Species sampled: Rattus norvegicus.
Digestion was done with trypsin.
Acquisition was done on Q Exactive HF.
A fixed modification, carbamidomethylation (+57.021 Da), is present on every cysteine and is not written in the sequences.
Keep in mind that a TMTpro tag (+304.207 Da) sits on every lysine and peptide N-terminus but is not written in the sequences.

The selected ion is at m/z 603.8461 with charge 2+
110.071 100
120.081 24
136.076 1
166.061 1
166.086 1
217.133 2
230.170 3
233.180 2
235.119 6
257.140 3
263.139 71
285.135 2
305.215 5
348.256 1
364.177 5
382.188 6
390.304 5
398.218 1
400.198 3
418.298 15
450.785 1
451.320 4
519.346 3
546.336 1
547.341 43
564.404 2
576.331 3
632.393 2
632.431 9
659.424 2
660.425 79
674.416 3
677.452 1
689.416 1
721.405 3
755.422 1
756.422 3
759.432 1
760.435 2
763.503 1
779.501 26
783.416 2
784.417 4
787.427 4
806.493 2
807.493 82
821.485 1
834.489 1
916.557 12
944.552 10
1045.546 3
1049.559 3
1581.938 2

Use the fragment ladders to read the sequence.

From precursor m/z 603.8461 and charge 2+, the neutral mass comes to 1205.678 Da.

y series (read from the C-terminus; start 19.018, water plus a proton):
y1 166.086: +147.068 = F
y2 263.139: +97.053 = P
y3 400.198: +137.059 = H
The whole peptide (MH+) lies 806.49 above the last y ion, matching an unread stretch

The b ions, taken from the N-terminus, build up from a proton (1.007):
b1 418.298: +417.291 = L/I with the terminal +304.21
b2 547.341: +129.043 = E
b3 660.425: +113.084 = L/I
b4 807.493: +147.068 = F
b5 944.552: +137.059 = H
What remains between the final b ion and the whole peptide (MH+, less water)? 244.12 = a gap (could be F + P, or L/I + M, in either order)

Peptide match LELFHPF; calc. mass 1205.677 Da. The mass differences alone cannot distinguish L from I.

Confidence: very strong
Fragment ions:
ion	m/z
imm(H)	110.071
b4	807.493
b3	660.425
y2	263.139
b2	547.341
a4	779.501
imm(F)	120.081
b1	418.298
a5	916.557
b5	944.552
a3	632.431
y3-18	382.188
int HP	235.119
a1	390.304
intact tag	305.215
y3	400.198
a2	519.346
int FH-28	257.140
int FH	285.135
y1	166.086
int LFH	398.218